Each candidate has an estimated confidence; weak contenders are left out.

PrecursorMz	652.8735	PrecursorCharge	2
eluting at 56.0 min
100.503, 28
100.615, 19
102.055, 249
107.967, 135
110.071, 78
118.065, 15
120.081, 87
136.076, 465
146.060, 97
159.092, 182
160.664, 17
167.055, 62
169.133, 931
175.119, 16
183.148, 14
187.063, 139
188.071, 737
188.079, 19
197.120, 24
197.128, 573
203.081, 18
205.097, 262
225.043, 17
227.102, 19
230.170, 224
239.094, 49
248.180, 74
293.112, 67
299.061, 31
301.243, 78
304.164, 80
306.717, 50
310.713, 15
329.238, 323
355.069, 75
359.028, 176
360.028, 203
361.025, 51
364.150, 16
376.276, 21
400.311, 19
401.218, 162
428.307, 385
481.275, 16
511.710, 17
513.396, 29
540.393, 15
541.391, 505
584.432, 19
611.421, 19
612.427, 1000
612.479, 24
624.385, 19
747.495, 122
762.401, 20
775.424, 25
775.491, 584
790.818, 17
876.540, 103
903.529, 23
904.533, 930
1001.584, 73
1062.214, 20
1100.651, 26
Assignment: (tmt)-VVIAYEPVW
Match confidence: 0.99
Mods: a TMT 6/10/11-plex tag on the N-terminus
Formula: C62[13C]4H98N11[15N]O15
Theoretical neutral mass: 1303.7379 Da
Error: -4.2 ppm
Matched intensity: 75%
Bond coverage: 8 of 8
Peak annotations:
ion	m/z
immonium E	102.055
immonium Y	136.076
immonium W	159.092
internal PV-CO	169.133
internal PV	197.128
y1	205.097
internal EP	227.102
cleaved tag	230.170
internal YE	293.112
a1	301.243
y2	304.164
b1	329.238
internal AYE	364.150
a2	400.311
y3	401.218
b2	428.307
a3	513.396
b3	541.391
a4	584.432
b4	612.427
a5	747.495
b5	775.491
a6	876.540
b6	904.533
b7	1001.584
b8	1100.651

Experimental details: In terms of species, the sample is from Eriocheir sinensis. Androgenic glands ground in liquid nitrogen, sonicated in lysis buffer, proteins digested; peptides likely fractionated and analysed by LC-MS/MS on a Q Exactive HF. Recorded for this sample: material: androgenic gland. For digestion, trypsin was used. The fragmentation method was HCD, and the measurements were made on Q Exactive HF.